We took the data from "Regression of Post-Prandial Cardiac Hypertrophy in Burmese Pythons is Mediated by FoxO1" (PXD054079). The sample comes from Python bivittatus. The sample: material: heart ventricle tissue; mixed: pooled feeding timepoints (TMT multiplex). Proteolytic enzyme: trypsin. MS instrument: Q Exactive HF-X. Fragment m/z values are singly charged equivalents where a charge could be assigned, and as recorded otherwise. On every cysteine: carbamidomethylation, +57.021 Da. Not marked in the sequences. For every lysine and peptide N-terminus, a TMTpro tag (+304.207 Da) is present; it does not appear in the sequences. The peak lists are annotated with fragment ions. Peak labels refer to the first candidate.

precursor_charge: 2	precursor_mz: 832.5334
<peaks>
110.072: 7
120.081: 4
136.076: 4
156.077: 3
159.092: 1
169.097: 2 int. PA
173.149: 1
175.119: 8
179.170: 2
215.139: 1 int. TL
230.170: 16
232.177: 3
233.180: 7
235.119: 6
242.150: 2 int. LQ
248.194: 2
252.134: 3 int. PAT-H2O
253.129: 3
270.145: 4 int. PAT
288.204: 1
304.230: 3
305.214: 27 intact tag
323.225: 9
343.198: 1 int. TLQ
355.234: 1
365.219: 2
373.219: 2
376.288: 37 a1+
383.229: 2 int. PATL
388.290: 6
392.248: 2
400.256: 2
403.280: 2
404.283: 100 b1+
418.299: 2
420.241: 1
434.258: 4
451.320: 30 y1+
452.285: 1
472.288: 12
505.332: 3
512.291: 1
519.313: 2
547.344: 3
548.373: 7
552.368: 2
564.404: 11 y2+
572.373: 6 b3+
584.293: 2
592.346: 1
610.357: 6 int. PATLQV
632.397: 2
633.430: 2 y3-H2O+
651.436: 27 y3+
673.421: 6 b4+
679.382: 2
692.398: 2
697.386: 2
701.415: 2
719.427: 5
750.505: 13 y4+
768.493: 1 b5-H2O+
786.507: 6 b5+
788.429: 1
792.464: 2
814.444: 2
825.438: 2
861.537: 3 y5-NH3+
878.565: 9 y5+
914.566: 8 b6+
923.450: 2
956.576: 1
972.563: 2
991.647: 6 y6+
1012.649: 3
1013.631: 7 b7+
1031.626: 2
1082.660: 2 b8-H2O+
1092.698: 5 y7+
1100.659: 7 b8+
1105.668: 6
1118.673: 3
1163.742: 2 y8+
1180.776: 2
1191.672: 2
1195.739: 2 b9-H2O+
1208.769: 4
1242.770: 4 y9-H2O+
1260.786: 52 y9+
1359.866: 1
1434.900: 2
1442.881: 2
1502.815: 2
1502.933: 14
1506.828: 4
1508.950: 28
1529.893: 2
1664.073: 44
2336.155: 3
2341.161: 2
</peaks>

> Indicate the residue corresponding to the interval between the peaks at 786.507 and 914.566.
The two peaks differ by 128.059; this matches glutamine (Q), residue mass 128.059.

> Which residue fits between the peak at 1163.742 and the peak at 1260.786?
Between the peaks lies a gap of 97.044, matching proline (P), for which the residue mass is 97.053.

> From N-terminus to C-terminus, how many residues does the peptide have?
10 amino acid residues.

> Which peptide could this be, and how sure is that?
VPATLQVSLK (prob. 99%)

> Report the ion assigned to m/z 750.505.
The peak at m/z 750.505 is the ion y4+, which here means the last 4 residues (VSLK), charge 1+.